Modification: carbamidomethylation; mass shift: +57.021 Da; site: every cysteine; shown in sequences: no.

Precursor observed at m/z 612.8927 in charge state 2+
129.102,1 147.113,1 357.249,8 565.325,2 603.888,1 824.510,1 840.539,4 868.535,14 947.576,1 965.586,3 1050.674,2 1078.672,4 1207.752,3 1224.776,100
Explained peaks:
y1: 147.11
y3: 357.25
b7: 868.54
b8: 965.59
b9: 1078.67
y1-H2O: 129.10
y9-H2O: 1050.67
b8-H2O: 947.58
a7: 840.54
p-H2O(2+): 603.89
p: 1224.78
Candidates:
- RLKQQTIPLK [90%]
Mods: none
Molecular formula: C55H101N17O14
Theoretical neutral mass: 1223.7714 Da
Error: -0.4 ppm

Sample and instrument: The sample was prepared from Homo sapiens. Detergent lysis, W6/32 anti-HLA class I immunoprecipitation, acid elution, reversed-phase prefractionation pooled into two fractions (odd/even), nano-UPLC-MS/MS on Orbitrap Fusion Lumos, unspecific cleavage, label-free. No protease was added before measurement. Analysis was carried out on Orbitrap Fusion Lumos.